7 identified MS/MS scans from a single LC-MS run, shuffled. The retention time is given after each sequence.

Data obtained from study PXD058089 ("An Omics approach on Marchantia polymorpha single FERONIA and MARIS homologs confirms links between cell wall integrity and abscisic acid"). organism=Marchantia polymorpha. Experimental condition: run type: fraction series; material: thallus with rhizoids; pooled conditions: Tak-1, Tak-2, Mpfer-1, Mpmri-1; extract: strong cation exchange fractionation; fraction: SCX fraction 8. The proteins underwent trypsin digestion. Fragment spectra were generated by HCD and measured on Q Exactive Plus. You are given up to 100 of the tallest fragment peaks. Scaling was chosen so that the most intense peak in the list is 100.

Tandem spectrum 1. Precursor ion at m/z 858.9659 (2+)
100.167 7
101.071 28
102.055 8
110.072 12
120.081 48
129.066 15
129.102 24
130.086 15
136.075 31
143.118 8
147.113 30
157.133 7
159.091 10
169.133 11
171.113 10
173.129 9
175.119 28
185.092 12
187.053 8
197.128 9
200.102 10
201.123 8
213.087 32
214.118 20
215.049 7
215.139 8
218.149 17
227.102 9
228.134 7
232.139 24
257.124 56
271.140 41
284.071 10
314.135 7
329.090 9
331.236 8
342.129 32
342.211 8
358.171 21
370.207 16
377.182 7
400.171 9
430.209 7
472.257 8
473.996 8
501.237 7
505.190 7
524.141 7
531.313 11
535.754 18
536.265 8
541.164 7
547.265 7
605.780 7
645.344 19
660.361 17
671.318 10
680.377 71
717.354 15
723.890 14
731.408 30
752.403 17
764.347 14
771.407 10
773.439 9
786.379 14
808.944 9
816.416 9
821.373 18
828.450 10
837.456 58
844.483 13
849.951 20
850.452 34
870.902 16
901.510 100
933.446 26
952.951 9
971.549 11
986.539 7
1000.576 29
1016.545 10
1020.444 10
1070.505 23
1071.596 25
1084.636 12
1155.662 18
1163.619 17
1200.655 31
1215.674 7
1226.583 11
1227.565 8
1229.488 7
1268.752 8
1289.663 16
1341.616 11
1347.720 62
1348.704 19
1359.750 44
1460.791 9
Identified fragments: 175.12: y1; 232.14: y2; 660.36: y6; 731.41: y7; 844.48: y8; 901.51: y9; 1000.58: y10; 1071.60: y11; 1200.66: y12; 1347.72: y13; 1460.79: y14; 129.07: b2; 257.12: b3; 370.21: b4; 717.35: b7; 816.42: b8; 986.54: b10; 101.07: a2; 342.21: a4; 849.95: parent-H2O++; 850.45: parent-NH3++; 228.13: AVG internal; 102.06: imm(E); 120.08: imm(F)
Possible identities: {"GAQIFEAVGLATEVVGR": "very high"}
tR = 93.5 min

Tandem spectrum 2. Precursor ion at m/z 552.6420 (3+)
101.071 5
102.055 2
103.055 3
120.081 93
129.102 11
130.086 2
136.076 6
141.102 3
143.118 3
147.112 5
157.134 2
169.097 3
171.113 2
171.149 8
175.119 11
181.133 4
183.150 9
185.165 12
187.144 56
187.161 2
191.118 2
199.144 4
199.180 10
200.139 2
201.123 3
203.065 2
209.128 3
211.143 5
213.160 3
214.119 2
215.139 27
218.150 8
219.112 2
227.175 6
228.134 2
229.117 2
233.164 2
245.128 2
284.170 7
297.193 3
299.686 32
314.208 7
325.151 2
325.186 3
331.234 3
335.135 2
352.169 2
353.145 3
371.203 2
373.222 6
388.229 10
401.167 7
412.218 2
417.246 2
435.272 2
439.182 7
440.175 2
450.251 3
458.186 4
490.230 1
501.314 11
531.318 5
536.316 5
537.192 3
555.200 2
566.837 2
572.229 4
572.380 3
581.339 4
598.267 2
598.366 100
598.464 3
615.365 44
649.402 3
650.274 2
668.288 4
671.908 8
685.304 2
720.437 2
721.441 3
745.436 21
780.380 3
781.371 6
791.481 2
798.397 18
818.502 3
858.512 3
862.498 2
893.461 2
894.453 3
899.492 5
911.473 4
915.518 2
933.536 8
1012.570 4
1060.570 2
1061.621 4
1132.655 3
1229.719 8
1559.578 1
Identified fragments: 175.12: y1; 388.23: y3; 501.31: y4; 598.37: y5; 299.69: y5++; 745.44: y6; 373.22: y6++; 858.51: y7; 1060.57: y9; 227.18: b2; 798.40: b8; 911.47: b9; 371.20: y3-NH3; 581.34: y5-NH3; 780.38: b8-H2O; 781.37: b8-NH3; 893.46: b9-H2O; 894.45: b9-NH3; 199.18: a2; 183.15: PI-CO internal; 200.14: LN-CO internal; 201.12: DI-CO internal; 203.07: SD internal; 211.14: PI internal; 214.12: NV internal; 228.13: LN internal; 229.12: DI internal; 245.13: FP internal; 325.19: PIN internal; 401.17: PTSD internal; 120.08: imm(F)
Possible identities: {"LLNGPTSDIFPINVR": "very high"}
tR = 86.7 min

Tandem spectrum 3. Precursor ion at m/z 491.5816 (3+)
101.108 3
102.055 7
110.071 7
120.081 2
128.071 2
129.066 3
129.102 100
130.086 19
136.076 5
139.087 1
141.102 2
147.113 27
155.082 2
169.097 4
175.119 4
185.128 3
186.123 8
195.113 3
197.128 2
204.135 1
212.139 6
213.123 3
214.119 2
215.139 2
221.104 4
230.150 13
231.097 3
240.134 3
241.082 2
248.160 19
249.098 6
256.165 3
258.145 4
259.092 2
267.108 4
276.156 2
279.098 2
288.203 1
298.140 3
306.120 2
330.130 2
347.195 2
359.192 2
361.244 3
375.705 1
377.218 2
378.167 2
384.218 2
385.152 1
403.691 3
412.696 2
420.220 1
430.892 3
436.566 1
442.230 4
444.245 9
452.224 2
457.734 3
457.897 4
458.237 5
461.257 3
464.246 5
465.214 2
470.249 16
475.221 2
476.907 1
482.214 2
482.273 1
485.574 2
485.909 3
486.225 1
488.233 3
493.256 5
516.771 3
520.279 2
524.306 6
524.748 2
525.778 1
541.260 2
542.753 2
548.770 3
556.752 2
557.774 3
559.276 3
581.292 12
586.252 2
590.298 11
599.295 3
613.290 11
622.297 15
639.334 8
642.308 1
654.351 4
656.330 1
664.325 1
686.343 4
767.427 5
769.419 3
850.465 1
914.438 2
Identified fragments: 147.11: y1; 248.16: y2; 361.24: y3; 524.31: y4; 639.33: y5; 767.43: y6; 384.22: y6++; 457.73: y7++; 493.26: y8++; 557.77: y9++; 622.30: y10++; 686.34: y11++; 457.90: y11+++; 230.15: b2; 359.19: b3; 488.23: b4; 559.28: b5; 475.22: b8++; 556.75: b9++; 613.29: b10++; 129.10: y1-H2O; 130.09: y1-NH3; 375.71: y6-NH3++; 850.47: y7-CH4SO; 461.26: y8-CH4SO++; 525.78: y9-CH4SO++; 548.77: y9-H2O++; 590.30: y10-CH4SO++; 212.14: b2-H2O; 213.12: b2-NH3; 541.26: b5-H2O; 642.31: b6-CH4SO; 470.25: parent-CH4SO+++; 485.57: parent-H2O+++; 485.91: parent-NH3+++; 330.13: EEA internal; 520.28: KDYI internal; 101.11: imm(K); 102.06: imm(E); 136.08: imm(Y)
Possible identities: {"TKEEAM[Oxidation]KDYITK": "very high"}
tR = 16.3 min

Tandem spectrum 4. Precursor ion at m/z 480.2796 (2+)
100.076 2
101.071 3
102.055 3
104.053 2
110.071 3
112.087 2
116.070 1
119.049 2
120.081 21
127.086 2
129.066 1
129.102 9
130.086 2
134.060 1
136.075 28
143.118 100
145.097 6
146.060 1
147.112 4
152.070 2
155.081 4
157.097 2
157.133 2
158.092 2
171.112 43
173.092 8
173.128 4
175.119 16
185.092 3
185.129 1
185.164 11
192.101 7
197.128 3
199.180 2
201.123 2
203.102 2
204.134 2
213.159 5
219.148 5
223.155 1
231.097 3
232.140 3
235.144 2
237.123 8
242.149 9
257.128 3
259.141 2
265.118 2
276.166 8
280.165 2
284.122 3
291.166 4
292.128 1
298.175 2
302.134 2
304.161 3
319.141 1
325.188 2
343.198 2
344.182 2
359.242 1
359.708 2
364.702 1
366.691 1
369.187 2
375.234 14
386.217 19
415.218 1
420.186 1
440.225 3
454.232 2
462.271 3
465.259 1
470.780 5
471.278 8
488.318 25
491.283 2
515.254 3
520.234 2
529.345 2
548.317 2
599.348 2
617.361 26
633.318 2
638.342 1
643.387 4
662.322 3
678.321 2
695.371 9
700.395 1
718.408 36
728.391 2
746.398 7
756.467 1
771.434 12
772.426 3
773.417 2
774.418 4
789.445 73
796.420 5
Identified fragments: 175.12: y1; 276.17: y2; 375.23: y3; 488.32: y4; 617.36: y5; 718.41: y6; 359.71: y6++; 789.45: y7; 171.11: b2; 242.15: b3; 343.20: b4; 158.09: y1-NH3; 259.14: y2-NH3; 599.35: y5-H2O; 700.40: y6-H2O; 771.43: y7-H2O; 772.43: y7-NH3; 386.22: y7-H2O++; 325.19: b4-H2O; 454.23: b5-H2O; 143.12: a2; 471.28: parent-H2O++; 145.10: AT-CO internal; 155.08: AT-H2O internal; 157.13: IA-CO internal; 173.09: AT internal; 173.13: VT-CO internal; 185.13: IA internal; 185.16: LV-CO internal; 201.12: VT internal; 203.10: TE-CO internal; 213.16: LV internal; 231.10: TE internal; 284.12: ATE-H2O internal; 302.13: ATE internal; 344.18: TEL internal; 415.22: IATE internal; 102.06: imm(E); 112.09: imm(R-NH3)
Possible identities: {"GIATELVTR": "very high"}
tR = 53.8 min

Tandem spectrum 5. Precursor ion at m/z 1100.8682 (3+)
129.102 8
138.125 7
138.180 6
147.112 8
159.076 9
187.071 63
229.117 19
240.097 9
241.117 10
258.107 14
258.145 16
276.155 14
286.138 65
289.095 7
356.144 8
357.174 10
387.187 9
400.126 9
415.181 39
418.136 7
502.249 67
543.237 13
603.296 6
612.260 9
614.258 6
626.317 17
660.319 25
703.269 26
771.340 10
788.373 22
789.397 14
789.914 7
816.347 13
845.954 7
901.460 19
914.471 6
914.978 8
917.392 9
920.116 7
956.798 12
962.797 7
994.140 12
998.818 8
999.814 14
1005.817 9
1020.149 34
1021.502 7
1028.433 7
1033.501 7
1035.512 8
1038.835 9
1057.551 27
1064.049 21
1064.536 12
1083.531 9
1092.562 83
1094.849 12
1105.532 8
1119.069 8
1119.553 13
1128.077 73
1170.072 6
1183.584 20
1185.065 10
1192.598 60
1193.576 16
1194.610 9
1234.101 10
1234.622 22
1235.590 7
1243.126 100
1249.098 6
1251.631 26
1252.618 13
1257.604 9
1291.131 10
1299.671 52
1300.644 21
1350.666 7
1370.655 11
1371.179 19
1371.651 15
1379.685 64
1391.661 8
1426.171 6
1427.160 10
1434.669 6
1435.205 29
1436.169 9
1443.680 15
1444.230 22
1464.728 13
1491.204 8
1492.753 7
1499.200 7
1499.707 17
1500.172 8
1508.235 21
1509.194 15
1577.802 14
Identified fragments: 147.11: y1; 276.16: y2; 502.25: y4; 603.30: y5; 660.32: y6; 788.37: y7; 901.46: y8; 1057.55: y10; 1194.61: y11; 1251.63: y12; 626.32: y12++; 1464.73: y14; 845.95: y16++; 1064.05: y20++; 1092.56: y21++; 1128.08: y22++; 1192.60: y23++; 1243.13: y24++; 1299.67: y25++; 1379.69: y26++; 1508.24: y28++; 1005.82: y28+++; 187.07: b2; 286.14: b3; 415.18: b4; 543.24: b5; 703.27: b6; 816.35: b7; 917.39: b8; 129.10: y1-H2O; 387.19: y3-H2O; 771.34: y7-NH3; 1119.07: y22-H2O++; 1119.55: y22-NH3++; 1183.58: y23-H2O++; 1234.10: y24-H2O++; 1371.18: y26-NH3++; 1435.21: y27-NH3++; 1499.71: y28-NH3++; 1028.43: b9-H2O; 1391.66: b27-NH3++; 159.08: a2; 258.15: a3; 1094.85: parent-H2O+++; 229.12: VE internal; 240.10: EQ-H2O internal; 258.11: EQ internal; 289.10: QC[Carbamidomethyl] internal; 356.14: PEE internal; 357.17: VEQ internal; 400.13: EQC[Carbamidomethyl]-H2O internal; 418.14: EQC[Carbamidomethyl] internal
Possible identities: {"DAVEQC[Carbamidomethyl]LTEAGGNQHILNVGHGVIQGTPEEK": "very high"}
tR = 77.9 min

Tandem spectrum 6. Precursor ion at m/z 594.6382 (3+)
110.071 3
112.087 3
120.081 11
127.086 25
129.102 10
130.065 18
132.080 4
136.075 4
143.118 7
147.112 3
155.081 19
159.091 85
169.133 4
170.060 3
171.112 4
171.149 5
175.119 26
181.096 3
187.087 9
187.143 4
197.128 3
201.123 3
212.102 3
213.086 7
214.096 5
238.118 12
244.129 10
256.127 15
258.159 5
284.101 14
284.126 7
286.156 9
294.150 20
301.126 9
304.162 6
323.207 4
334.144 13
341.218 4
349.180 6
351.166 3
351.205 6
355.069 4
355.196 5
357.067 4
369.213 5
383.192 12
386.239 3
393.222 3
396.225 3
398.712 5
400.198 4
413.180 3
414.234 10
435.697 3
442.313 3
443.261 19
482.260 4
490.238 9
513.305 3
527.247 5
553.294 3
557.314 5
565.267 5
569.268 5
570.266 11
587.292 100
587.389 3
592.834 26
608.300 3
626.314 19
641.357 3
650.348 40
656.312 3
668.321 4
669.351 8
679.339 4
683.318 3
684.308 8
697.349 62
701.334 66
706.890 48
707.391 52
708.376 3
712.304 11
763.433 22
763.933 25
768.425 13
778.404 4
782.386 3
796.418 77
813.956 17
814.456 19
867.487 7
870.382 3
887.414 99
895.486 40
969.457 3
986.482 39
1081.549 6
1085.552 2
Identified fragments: 175.12: y1; 304.16: y2; 490.24: y3; 587.29: y4; 294.15: y4++; 701.33: y5; 887.41: y6; 986.48: y7; 1085.55: y8; 244.13: b2; 414.23: b4; 626.31: b6; 697.35: b7; 349.18: b7++; 796.42: b8; 398.71: b8++; 895.49: b9; 570.27: y4-NH3; 683.32: y5-H2O; 684.31: y5-NH3; 870.38: y6-NH3; 435.70: y6-NH3++; 969.46: y7-NH3; 284.13: b3-NH3; 396.23: b4-H2O; 608.30: b6-H2O; 679.34: b7-H2O; 778.40: b8-H2O; 386.24: a4; 669.35: a7; 768.43: a8; 867.49: a9; 143.12: GL-CO internal; 171.11: GL internal; 212.10: NP internal; 213.09: PD internal; 258.16: VW-CO internal; 286.16: VW internal; 383.19: DGLP internal; 400.20: VWN internal; 413.18: PWE internal; 482.26: PDAVV internal; 112.09: imm(R-NH3); 159.09: imm(W)
Possible identities: {"KDGLPDAVVWNPWER": "very high"}
tR = 84.8 min

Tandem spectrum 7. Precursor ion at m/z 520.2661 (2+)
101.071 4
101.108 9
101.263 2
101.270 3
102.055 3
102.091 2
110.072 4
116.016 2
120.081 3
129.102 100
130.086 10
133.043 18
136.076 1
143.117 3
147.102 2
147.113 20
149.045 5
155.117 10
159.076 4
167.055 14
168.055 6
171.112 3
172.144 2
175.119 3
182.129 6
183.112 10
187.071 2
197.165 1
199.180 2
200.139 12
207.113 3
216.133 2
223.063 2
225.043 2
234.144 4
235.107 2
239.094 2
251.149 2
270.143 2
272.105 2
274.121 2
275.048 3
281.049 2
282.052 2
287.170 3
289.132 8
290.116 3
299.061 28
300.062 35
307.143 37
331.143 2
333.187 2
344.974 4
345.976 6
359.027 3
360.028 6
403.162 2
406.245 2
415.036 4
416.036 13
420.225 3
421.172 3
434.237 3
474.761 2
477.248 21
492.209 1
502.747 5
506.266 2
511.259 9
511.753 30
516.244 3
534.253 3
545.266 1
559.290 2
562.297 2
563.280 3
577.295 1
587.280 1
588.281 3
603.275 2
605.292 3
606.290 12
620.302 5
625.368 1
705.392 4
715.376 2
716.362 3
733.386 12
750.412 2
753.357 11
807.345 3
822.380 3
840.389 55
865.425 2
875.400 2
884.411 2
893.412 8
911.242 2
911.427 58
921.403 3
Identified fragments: 147.11: y1; 307.14: y2; 420.23: y3; 477.25: y4; 606.29: y5; 753.36: y6; 840.39: y7; 911.43: y8; 200.14: b2; 287.17: b3; 434.24: b4; 563.28: b5; 620.30: b6; 733.39: b7; 893.41: b8; 129.10: y1-H2O; 130.09: y1-NH3; 289.13: y2-H2O; 290.12: y2-NH3; 588.28: y5-H2O; 822.38: y7-H2O; 182.13: b2-H2O; 183.11: b2-NH3; 270.14: b3-NH3; 545.27: b5-H2O; 603.28: b6-NH3; 715.38: b7-H2O; 716.36: b7-NH3; 875.40: b8-H2O; 101.11: a1; 172.14: a2; 406.25: a4; 705.39: a7; 865.43: a8; 511.26: parent-H2O++; 511.75: parent-NH3++; 143.12: GL-CO internal; 159.08: AS internal; 171.11: GL internal; 187.07: EG internal; 207.11: SF-CO internal; 235.11: SF internal; 274.12: LC[Carbamidomethyl] internal; 331.14: GLC[Carbamidomethyl] internal; 421.17: SFEG internal; 102.06: imm(E); 120.08: imm(F); 133.04: imm(C(cam))
Possible identities: {"KASFEGLC[Carbamidomethyl]K": "very high"}
tR = 29.8 min